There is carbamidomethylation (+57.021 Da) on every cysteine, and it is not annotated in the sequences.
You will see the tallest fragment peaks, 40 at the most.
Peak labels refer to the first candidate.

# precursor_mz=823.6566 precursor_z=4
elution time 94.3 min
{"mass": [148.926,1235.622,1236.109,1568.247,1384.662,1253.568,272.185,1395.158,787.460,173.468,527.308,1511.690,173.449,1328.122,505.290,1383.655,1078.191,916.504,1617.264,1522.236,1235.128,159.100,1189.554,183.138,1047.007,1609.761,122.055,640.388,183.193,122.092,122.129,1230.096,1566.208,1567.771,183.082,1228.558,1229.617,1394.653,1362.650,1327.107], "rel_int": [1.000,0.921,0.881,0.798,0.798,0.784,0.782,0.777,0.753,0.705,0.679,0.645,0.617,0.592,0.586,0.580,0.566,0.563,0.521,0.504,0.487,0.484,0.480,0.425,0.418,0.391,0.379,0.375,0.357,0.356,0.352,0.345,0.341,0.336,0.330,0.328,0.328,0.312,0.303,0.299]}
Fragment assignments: z1 = 159.100; z2 = 272.185; c4 = 505.290; z5 = 527.308; z6 = 640.388; z7 = 787.460; z8 = 916.504; c23^2 = 1253.568; c24^2 = 1327.107; c25^2 = 1383.655; z26^2 = 1394.653; z26^2 isotope = 1395.158; c29^2 = 1567.771
Leading candidate: FSRPDESSQNRDSAPTTPTSPTEFLTPGLR
Estimated probability: 0.60
Other contenders: other 0.40

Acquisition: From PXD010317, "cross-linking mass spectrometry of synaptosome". Sample origin: Mus musculus. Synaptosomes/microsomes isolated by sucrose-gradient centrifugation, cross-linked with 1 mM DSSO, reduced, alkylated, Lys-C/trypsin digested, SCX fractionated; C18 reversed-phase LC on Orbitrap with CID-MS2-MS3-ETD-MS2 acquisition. Experimental condition: run type: fraction series; strain: C57BL/6; material: cerebellum; extract: synaptosome fraction; treatment: DSSO cross-linking; fraction: SCX fraction 17. Digestion protease: trypsin. Peptides were fragmented with ETD and the spectra were recorded on LTQ Orbitrap Elite.